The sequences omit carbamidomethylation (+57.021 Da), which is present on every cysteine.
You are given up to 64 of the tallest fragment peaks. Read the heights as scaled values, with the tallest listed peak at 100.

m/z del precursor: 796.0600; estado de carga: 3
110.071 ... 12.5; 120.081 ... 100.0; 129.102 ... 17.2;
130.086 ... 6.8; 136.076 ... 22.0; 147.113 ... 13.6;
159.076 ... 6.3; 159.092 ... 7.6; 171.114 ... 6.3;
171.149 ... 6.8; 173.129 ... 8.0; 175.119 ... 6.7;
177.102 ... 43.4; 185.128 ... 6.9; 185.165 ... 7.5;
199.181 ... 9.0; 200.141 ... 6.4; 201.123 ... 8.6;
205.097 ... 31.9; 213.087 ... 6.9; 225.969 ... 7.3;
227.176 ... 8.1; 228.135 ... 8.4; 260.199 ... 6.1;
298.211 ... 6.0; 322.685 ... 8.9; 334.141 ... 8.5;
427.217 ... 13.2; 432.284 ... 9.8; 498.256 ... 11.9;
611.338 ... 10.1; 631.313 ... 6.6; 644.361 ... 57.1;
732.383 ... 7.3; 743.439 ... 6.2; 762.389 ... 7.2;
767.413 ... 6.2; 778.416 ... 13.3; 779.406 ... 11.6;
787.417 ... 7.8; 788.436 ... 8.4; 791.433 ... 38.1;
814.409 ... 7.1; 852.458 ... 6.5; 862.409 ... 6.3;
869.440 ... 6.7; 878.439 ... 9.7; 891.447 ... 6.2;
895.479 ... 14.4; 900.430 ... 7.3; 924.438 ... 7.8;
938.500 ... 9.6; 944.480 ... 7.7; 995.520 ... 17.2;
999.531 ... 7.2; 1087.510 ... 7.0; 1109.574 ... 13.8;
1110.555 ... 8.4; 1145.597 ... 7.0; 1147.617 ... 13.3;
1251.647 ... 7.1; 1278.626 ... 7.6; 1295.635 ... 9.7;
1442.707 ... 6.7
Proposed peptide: GFEPTVEALFGENGFFPDTALK
Reliability: 99%
Elemental formula: C112H160N24O34
Theoretical neutral mass: 2385.1529 Da
Precursor error: +2.2 ppm
Bonds covered: 13 of 21
Precursor neutral mass: 2385.158 Da
Order not fixed by the main ion series: G1-F2, P4-V6, E7-L9, G11-E12, P17-D18, T19-A20
Matched peaks: y1 (147.113), y2 (260.199), y4 (432.284), y6 (644.361), y6^2 (322.685), y7 (791.433), y8 (938.500), y9 (995.520), y9^2 (498.256), y10 (1109.574), y12 (1295.635), y13 (1442.707), y16^2 (878.439), b2 (205.097), b3 (334.141), b6 (631.313), b9 (944.480), y1-18 (129.102), y1-17 (130.086), y16-18^2 (869.440), a2 (177.102), int. TV-28 (173.129), int. AL (185.128), int. TV (201.123), int. PD (213.087), int. PTVEAL (611.338), immonium F (120.081)

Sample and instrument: Sample origin: Scophthalmus maximus. Sample conditions: material: liver lipid droplets; time: 48 hours post-injection; treatment: PBS injection (control). The digest was prepared with trypsin. The spectra come from Q Exactive HF, and fragmentation was by HCD.